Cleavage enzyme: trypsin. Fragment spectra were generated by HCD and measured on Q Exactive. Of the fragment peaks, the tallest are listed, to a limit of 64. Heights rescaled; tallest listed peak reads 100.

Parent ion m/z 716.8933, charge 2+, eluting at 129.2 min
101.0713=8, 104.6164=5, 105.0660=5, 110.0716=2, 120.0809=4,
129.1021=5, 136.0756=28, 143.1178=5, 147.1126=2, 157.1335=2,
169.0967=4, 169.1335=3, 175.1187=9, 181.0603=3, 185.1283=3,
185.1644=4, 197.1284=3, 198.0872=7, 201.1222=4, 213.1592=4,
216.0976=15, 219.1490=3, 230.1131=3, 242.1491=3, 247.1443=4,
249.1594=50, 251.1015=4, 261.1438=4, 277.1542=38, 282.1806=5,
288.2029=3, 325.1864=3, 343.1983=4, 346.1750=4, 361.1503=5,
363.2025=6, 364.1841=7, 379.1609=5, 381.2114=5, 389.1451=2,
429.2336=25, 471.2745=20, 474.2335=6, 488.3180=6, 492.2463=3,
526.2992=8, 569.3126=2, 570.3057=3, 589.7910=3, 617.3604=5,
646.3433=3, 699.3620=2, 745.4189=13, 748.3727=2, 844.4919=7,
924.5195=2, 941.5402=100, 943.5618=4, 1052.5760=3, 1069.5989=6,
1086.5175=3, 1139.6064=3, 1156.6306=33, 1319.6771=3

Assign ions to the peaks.
y1+: 175.1187
y2+: 288.2029
y4+: 488.3180
y5+: 617.3604
y6+: 745.4189
y7+: 844.4919
y8+: 941.5402
y8++: 471.2745
y9+: 1069.5989
y10+: 1156.6306
b2+: 277.1542
b3+: 364.1841
b4+: 492.2463
y8-NH3+: 924.5195
y9-NH3+: 1052.5760
y9-H2O++: 526.2992
y10-NH3+: 1139.6064
y10-NH3++: 570.3057
b3-H2O+: 346.1750
b4-H2O+: 474.2335
a2+: 249.1594
internal PV-CO: 169.1335
internal PV: 197.1284
internal SQ-H2O: 198.0872
internal SL: 201.1222
internal SQ: 216.0976
internal YS: 251.1015
internal QPV: 325.1864
internal YSQ-H2O: 361.1503
internal YSQ: 379.1609
imm. Q: 101.0713
imm. Y: 136.0756

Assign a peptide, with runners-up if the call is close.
{"IYSQPVQESLIR": "99%"}

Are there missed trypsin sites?
None.

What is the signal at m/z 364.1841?
m/z 364.1841 is labelled b3+, which refers to the first 3 residues (IYS), charge 1+.